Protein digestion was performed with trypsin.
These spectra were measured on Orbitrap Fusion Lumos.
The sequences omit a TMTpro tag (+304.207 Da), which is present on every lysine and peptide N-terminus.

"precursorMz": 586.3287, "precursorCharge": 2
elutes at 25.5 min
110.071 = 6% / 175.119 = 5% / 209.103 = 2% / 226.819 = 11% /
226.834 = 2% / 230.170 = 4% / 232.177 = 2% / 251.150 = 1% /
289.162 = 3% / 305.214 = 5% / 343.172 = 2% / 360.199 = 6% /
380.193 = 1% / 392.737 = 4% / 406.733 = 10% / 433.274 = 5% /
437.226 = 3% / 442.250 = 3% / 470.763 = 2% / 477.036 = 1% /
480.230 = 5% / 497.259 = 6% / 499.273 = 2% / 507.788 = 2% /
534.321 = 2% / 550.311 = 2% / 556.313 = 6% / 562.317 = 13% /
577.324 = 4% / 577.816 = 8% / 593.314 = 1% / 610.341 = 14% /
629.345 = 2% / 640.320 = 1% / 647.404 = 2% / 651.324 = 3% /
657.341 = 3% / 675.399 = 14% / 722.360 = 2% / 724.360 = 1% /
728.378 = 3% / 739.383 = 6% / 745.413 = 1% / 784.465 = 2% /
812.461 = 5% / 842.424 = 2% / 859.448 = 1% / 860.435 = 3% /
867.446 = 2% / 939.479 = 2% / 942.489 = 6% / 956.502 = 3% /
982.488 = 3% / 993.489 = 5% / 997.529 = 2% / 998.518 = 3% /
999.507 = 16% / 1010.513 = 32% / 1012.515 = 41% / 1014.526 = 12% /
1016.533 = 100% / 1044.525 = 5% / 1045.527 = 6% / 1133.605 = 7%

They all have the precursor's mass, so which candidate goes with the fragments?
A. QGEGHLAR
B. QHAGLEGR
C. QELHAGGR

Option C: QELHAGGR.

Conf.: 99%
Peak annotations: imm H 110.07, y1 175.12, y3 289.16, tag ion 305.21, y4-NH3 343.17, y4 360.20, internal-ELH 380.19, b4 2+ 406.73, b1 433.27, b5 2+ 442.25, b6 2+ 470.76, y5-NH3 480.23, y5 497.26, b7 2+ 499.27, a2 534.32, b2 562.32, precursor-H2O 2+ 577.32, precursor-NH3 2+ 577.82, y6-NH3 593.31, y6 610.34, a3 647.40, b3 675.40, y7-NH3 722.36, y7 739.38, a4 784.47, b4 812.46, b7 997.53